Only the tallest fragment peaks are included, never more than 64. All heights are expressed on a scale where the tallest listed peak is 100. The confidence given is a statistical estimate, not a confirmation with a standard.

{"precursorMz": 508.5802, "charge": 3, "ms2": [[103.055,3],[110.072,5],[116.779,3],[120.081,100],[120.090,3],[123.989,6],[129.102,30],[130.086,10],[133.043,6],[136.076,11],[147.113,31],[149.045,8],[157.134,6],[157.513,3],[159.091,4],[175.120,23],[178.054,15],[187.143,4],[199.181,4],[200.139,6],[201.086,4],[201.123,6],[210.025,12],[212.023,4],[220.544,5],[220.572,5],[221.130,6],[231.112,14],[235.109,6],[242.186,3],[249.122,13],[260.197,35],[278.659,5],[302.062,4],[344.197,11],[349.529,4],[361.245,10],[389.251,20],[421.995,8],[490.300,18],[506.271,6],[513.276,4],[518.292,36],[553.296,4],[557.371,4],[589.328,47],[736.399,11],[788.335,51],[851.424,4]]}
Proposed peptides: {"LRDAGC[Carbamidomethyl]DFAETLR": "very strong, 99%"}
Molecular formula: C63H102N20O22S
Theoretical neutral mass: 1522.7198 Da
Precursor mass error: -0.7 ppm
Share of listed intensity explained: 48%
Cleavages seen: 7 of 12
Assigned peaks:
mz,ion
120.081,imm. F
133.043,imm. C(cam)
175.120,y1
201.086,int. AE
389.251,y3
513.276,b5
518.292,y4
589.328,y5
736.399,y6
788.335,b7
851.424,y7

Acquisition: Digestion enzyme: trypsin. For these measurements the instrument was Orbitrap Fusion. Charge deconvolution was applied to those fragments whose charge was readable.